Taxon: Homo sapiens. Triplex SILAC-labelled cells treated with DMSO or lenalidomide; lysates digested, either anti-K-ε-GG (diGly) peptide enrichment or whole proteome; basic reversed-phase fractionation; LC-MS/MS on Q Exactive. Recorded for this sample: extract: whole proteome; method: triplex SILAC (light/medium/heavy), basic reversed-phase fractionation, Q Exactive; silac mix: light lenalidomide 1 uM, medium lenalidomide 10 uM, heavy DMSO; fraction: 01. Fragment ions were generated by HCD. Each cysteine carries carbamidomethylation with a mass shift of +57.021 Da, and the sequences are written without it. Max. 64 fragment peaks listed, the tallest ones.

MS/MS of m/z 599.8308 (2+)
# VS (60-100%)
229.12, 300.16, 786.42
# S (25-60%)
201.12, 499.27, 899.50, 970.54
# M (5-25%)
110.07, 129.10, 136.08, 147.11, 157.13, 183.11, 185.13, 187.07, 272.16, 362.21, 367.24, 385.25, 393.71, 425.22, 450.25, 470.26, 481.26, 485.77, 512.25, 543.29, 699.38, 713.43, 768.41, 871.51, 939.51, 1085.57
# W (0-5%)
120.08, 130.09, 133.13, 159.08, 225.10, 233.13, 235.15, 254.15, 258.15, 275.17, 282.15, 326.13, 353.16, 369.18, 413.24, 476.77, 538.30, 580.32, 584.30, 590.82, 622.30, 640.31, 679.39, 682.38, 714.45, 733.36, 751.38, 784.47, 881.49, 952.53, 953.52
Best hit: LDALSTVHSQK, confident, 99%
PTMs: none; Theoretical neutral mass: 1197.6354 Da; Error: +9.7 ppm; Matched intensity: 84%; Precursor neutral mass: 1197.647 Da
Peak assignments: 147.11 (y1); 275.17 (y2); 362.21 (y3); 499.27 (y4); 699.38 (y6); 786.42 (y7); 393.71 (y7(2+)); 899.50 (y8); 450.25 (y8(2+)); 970.54 (y9); 485.77 (y9(2+)); 1085.57 (y10); 543.29 (y10(2+)); 229.12 (b2); 300.16 (b3); 413.24 (b4); 129.10 (y1-18); 130.09 (y1-17); 258.15 (y2-17); 481.26 (y4-18); 580.32 (y5-18); 768.41 (y7-18); 881.49 (y8-18); 952.53 (y9-18); 476.77 (y9-18(2+)); 282.15 (b3-18); 201.12 (a2); 272.16 (a3); 385.25 (a4); 590.82 (p-18(2+)); 157.13 (int AL-28); 159.08 (int DA-28); 185.13 (int AL); 187.07 (int DA); 225.10 (int HS); 353.16 (int HSQ); 425.22 (int STVH); 110.07 (immonium H)
Apparently also in the isolation window: MGHSAPLTNIR/2 at m/z 598.82, with 326.13 (b3); 713.43 (y6); 784.47 (y7); 871.51 (y8)